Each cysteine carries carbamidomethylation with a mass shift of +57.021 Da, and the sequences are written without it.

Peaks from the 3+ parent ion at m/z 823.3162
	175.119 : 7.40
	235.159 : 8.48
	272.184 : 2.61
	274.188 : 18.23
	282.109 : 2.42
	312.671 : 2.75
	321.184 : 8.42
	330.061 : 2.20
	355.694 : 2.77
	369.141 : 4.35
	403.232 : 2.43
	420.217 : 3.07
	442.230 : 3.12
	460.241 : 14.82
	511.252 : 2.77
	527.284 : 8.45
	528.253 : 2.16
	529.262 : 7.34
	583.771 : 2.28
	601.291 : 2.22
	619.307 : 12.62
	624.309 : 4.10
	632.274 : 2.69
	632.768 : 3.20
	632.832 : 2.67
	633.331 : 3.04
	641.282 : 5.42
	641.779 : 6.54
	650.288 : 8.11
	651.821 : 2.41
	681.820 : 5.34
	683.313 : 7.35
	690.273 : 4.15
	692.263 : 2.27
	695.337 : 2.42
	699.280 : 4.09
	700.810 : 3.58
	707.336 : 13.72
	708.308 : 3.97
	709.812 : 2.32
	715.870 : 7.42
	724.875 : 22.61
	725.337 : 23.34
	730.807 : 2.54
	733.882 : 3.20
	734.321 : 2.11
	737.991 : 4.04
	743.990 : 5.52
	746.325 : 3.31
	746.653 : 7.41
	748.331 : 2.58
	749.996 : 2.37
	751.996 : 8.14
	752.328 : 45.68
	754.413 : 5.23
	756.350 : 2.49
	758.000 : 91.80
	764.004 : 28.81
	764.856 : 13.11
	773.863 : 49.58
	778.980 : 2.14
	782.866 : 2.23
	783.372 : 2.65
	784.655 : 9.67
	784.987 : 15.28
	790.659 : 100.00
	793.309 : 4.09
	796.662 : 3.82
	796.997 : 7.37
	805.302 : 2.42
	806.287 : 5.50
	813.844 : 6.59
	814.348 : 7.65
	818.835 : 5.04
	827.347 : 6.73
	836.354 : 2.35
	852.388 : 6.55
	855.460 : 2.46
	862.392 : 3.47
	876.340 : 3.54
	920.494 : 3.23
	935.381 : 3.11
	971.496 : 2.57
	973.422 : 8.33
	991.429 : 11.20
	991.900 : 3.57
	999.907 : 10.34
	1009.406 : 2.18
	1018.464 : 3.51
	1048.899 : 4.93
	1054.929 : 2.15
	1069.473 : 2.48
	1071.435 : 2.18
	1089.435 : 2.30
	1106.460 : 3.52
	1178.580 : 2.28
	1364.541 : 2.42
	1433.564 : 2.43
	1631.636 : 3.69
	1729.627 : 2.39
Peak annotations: y1 = 175.12, b3++ = 235.16, y2 = 274.19, b5-NH3++ = 312.67, b5++ = 321.18, b6-H3PO4++ = 355.69, y3 = 403.23, b7-H3PO4++ = 420.22, y5-H2O = 601.29, y5 = 619.31, b11-H3PO4++ = 690.27, prec-H3PO4+++ = 790.66, y7 = 862.39, b14-H3PO4++ = 876.34, y8-H2O = 973.42, y8 = 991.43, b17-H3PO4++ = 1048.90, y9-NH3 = 1089.44, y9 = 1106.46, y11 = 1364.54, y12-H3PO4 = 1433.56
Top candidate: RRRGDS(ph)ES(ph)EEDEQDSEEVR
Reliability: very high
Chemical formula: C87H144N32O48P2 | Cleavages seen: 10 of 18 | Observed mass: 2466.927 Da | Order not fixed by the main ion series: G4-D5, S6-S8, Q13-D14, S15-E16

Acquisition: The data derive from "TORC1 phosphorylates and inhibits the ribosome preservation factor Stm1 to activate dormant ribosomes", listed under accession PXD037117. Species listed for the study: Saccharomyces cerevisiae and Homo sapiens. Recorded for this sample: extract: phosphopeptides (Fe(III)-IMAC enrichment). Acquired on Orbitrap Fusion Lumos.